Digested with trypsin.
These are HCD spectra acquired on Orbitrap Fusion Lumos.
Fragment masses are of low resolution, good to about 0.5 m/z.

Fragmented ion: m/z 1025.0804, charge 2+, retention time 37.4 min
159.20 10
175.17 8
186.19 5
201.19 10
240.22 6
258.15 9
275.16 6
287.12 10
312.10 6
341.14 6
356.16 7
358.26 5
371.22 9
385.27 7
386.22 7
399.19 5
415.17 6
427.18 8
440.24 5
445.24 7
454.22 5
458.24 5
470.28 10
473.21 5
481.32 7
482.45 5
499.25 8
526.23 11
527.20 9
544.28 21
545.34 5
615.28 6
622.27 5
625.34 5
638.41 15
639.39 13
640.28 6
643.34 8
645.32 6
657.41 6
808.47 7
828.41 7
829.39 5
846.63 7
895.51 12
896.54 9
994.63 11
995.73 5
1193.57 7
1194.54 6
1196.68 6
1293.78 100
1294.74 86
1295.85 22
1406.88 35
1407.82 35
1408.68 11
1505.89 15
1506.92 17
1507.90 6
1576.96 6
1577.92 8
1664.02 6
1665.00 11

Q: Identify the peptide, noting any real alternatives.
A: VTGQSAVLPCVVSGLPAPVVR - 0.99

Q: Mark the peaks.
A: 175.17 (y1), 201.19 (b2), 240.22 (b3-H2O), 258.15 (b3), 356.16 (y3-NH3), 358.26 (a4), 386.22 (b4), 445.24 (a5), 470.28 (y4), 473.21 (b5), 526.23 (b6-H2O), 544.28 (b6), 545.34 (b6 iso1), 615.28 (a7), 625.34 (b7-H2O), 638.41 (y6), 643.34 (b7), 808.47 (y8), 895.51 (y9), 994.63 (y10), 995.73 (y10 iso1), 1196.68 (y12), 1293.78 (y13), 1294.74 (y13 iso1), 1406.88 (y14), 1407.82 (y14 iso1), 1505.89 (y15), 1506.92 (y15 iso1), 1576.96 (y16), 1664.02 (y17)

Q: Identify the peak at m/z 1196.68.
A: The ion y12 accounts for m/z 1196.68: the last 12 residues (CVVSGLPAPVVR), charge 1+.

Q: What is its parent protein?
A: Neogenin (Neo1, P97798), residues 272 to 292.

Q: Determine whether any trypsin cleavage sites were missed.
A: None.